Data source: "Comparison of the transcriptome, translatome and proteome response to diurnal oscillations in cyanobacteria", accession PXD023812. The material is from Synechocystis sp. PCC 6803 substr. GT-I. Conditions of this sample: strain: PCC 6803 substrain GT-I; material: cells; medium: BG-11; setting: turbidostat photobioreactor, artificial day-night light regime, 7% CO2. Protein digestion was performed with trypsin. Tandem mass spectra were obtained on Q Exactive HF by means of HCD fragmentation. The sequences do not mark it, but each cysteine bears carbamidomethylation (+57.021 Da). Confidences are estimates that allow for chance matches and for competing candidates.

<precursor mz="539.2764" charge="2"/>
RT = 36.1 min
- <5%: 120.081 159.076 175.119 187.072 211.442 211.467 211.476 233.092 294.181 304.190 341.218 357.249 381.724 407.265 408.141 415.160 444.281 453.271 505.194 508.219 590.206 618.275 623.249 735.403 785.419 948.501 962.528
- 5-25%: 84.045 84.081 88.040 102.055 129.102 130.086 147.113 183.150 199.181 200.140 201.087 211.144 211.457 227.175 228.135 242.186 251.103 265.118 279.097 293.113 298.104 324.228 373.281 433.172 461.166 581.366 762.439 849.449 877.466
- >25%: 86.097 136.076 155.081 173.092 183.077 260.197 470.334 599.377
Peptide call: EADYEPILK
How sure: 0.99
PTMs: none; Theoretical neutral mass: 1076.5390 Da; Mass error: -0.7 ppm; Protein's organism: Synechocystis sp.; Observed mass: 1076.538 Da
Labelled peaks:
136.08 → imm. Y
470.33 → y4
86.10 → imm. L/I
183.08 → b2-H2O
173.09 → a2
260.20 → y2
599.38 → y5
251.10 → DY-CO internal
877.47 → y7
581.37 → y5-H2O
147.11 → y1
762.44 → y6
88.04 → imm. D
211.14 → PI internal
199.18 → IL-CO internal
324.23 → PIL internal
102.06 → a1
183.15 → PI-CO internal
298.10 → b3-H2O
293.11 → YE internal
130.09 → y1-NH3
129.10 → y1-H2O
279.10 → DY internal
201.09 → b2
84.08 → imm. K-NH3
461.17 → b4-H2O
84.05 → imm. E-H2O
242.19 → y2-H2O
227.18 → IL internal
265.12 → YE-CO internal
373.28 → y3
408.14 → DYE internal
187.07 → AD internal
381.72 → y6++
159.08 → AD-CO internal
453.27 → EPIL internal
505.19 → DYEP internal
590.21 → b5-H2O
948.50 → y8